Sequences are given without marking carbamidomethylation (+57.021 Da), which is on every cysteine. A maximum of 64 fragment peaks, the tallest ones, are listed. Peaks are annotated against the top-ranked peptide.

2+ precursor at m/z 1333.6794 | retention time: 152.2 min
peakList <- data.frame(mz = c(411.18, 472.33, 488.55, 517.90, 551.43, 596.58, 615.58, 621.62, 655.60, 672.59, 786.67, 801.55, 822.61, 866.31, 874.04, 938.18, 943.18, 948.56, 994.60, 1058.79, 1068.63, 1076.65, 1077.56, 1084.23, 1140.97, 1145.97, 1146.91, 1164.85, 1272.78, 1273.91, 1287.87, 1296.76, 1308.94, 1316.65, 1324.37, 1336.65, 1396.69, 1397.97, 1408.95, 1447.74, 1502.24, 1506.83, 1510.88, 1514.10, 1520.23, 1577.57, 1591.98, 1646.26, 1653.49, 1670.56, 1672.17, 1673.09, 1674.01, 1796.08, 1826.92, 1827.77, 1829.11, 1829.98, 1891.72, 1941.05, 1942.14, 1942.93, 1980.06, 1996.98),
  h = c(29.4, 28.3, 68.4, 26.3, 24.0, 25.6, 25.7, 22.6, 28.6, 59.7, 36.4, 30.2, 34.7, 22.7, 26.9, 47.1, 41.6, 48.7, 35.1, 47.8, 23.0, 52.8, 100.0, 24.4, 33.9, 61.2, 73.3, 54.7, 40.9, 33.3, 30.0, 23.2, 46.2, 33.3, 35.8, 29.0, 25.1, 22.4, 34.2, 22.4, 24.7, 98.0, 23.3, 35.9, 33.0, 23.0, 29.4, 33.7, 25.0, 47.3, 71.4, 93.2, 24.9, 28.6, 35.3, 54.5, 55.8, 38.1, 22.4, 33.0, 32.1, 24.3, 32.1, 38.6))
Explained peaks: 488.55 y4, 672.59 y6 +AI, 801.55 y7 +E, 1058.79 y9 +WA, 1145.97 y10 +S, 1308.94 y11 +Y, 1510.88 y13 +DS, 1826.92 y16 +GVC, 1941.05 y17 +N, 655.60 y6-NH3, 822.61 b8-H2O, 1591.98 b15-NH3, 1942.14 y17 isotope
Ranking:
1. LMSAIPLNGVCDSYSWAEAISLLR [90%]
Mods: only the fixed ones
Calculated monoisotopic mass: 2665.3244 Da
Precursor error: +7.4 ppm
Cleavages seen: 9 of 23
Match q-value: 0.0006
From protein: Uridylate kinase (pyrH, P0A7F1)
Protein's organism: Escherichia coli
Precursor neutral mass: 2665.344 Da
Stretches of unproven order: L1-L7, G9-C11, D12-S13, W16-A17, A19-I20, S21-R24

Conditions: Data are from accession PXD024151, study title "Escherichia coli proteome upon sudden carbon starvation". organism=Escherichia coli. Conditions of this sample: material: cells. Protein cleavage by trypsin. Recorded with CID fragmentation (instrument: LTQ Orbitrap Elite). Fragment tolerance: 0.5 m/z.